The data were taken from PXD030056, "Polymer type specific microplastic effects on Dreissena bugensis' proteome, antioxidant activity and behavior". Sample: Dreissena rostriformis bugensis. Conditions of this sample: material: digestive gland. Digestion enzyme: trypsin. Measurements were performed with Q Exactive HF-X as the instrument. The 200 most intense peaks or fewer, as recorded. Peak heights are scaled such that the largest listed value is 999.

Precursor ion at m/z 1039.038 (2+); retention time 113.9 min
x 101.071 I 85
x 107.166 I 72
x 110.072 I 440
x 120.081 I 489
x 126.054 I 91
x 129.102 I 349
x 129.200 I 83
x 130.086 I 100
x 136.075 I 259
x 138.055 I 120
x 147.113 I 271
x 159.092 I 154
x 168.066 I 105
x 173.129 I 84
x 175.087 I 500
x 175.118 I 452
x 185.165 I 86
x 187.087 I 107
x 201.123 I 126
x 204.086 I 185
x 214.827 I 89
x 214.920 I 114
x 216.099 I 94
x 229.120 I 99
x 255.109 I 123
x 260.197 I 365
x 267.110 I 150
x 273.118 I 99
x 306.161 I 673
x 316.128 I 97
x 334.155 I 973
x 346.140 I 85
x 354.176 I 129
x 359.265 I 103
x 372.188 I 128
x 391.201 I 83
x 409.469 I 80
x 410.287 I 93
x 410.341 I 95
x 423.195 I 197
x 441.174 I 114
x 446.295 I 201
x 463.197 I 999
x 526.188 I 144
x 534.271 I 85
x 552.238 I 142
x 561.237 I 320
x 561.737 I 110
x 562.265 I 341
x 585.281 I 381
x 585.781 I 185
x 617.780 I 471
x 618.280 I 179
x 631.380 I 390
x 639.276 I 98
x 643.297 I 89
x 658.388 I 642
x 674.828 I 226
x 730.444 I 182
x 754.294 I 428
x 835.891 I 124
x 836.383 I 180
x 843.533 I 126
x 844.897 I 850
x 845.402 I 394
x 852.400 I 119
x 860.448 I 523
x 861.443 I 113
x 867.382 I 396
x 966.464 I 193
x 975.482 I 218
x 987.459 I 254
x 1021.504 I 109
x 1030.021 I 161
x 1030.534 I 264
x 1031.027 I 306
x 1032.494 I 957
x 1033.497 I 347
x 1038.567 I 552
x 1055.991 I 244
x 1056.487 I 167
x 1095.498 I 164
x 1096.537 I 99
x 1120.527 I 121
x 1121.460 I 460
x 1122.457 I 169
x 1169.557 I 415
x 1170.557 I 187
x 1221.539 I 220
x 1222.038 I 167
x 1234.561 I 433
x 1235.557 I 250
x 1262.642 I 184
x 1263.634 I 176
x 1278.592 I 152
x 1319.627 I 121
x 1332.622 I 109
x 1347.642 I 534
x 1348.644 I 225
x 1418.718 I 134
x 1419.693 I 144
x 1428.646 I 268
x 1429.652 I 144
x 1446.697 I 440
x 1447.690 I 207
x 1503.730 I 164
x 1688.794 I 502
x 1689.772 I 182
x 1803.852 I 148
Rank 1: RGEMQENFEIIVGQSVLK
Assignment confidence: firm
Formula: C90H149N25O29S | Theoretical neutral mass: 2076.0674 Da | Source protein: Elongation factor EFG domain-containing protein (DPMN_107684, A0A9D4QL98)
Annotated peaks: 147.113 -> y1; 260.197 -> y2; 359.265 -> y3; 446.295 -> y4; 631.380 -> y6; 730.444 -> y7; 843.533 -> y8; 1121.460 -> b9; 561.237 -> b9++; 1234.561 -> b10; 617.780 -> b10++; 1347.642 -> b11; 1446.697 -> b12; 1503.730 -> b13; 129.102 -> y1-H2O; 130.086 -> y1-NH3; 552.238 -> b9-H2O++; 1418.718 -> a12; 1030.021 -> parent-H2O++; 1030.534 -> parent-NH3++; 255.109 -> GQS-H2O internal; 273.118 -> GQS internal; 372.188 -> VGQS internal; 101.071 -> imm Q; 120.081 -> imm F; 561.737 -> b9++ iso1; 618.280 -> b10++ iso1; 1031.027 -> parent-NH3++ iso1; 1122.457 -> b9 iso1; 1235.557 -> b10 iso1; 1348.644 -> b11 iso1; 1447.690 -> b12 iso1
Likely interfering peptide: FWEVISDEHGIDPTGTYHGDSDLQLER (3+), giving 175.118 -> y1; 334.155 -> b2; 463.197 -> b3; 562.265 -> b4; 658.388 -> y5; 860.448 -> y7; 1032.494 -> y9; 1169.557 -> y10; 1332.622 -> y11; 1428.646 -> b12; 1688.794 -> y15